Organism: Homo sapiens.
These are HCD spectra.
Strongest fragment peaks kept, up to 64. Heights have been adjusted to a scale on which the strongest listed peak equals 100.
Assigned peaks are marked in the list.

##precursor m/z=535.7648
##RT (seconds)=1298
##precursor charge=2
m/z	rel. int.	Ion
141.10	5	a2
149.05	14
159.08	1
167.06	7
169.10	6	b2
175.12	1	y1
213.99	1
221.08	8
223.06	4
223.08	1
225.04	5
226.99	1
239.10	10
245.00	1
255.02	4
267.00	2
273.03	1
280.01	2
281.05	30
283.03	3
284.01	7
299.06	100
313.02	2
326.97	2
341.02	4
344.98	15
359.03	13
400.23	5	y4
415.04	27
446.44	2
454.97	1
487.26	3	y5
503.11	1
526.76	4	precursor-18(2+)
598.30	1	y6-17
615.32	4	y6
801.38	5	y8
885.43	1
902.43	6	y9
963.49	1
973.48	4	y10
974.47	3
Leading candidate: PATGEQSPGAR
Assignment confidence: probable
PTMs: none; Molecular formula: C43H71N15O17; Monoisotopic mass: 1069.5152 Da; Precursor error: -0.2 ppm; Intensity explained: 14%; Backbone bonds with an ion: 7 of 10; Residues the ladder does not order: G4-E5, P8-A10